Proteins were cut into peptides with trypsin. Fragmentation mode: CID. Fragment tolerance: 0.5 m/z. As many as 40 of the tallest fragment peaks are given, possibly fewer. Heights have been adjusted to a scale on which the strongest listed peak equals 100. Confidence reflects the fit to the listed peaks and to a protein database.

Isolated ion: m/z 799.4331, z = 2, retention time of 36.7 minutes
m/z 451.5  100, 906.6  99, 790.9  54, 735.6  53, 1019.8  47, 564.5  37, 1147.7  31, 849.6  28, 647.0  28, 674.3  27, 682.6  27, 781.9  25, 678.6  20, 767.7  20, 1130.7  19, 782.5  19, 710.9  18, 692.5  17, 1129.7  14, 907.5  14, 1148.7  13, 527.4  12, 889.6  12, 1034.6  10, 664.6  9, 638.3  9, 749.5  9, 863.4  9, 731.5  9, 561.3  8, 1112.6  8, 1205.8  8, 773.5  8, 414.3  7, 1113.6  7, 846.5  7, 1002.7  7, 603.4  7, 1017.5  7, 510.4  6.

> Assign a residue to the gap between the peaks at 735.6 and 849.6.
The gap amounts to 114.0; the matching residue is asparagine (N) at residue mass 114.0.

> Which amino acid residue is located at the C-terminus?
Lysine [K].

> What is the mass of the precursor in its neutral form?
Multiplying (m/z − 1.00728) by 2 gives a neutral mass of 1596.852 Da.

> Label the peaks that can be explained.
  451.5 y1
  564.5 y2
  678.6 y3
  735.6 y4
  849.6 y5
  906.6 y6
  1019.8 y7
  510.4 y7^2+
  1205.8 y9
  603.4 y9^2+
  647.0 y10^2+
  682.6 y11^2+
  692.5 b7
  749.5 b8
  863.4 b9
  1034.6 b11
  1147.7 b12
  889.6 y6-NH3
  1002.7 y7-NH3
  561.3 b6-H2O
  731.5 b8-H2O
  846.5 b9-NH3
  1017.5 b11-NH3
  1129.7 b12-H2O
  1130.7 b12-NH3
  790.9 precursor-H2O^2+
  907.5 y6 isotope

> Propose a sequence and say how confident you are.
FSASGELGNGNIK[TMTpro] (very strong)

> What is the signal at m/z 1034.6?
The identity of the m/z 1034.6 peak is b11: the first 11 residues (FSASGELGNGN), charge 1+.

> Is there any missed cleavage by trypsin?
The peptide contains none.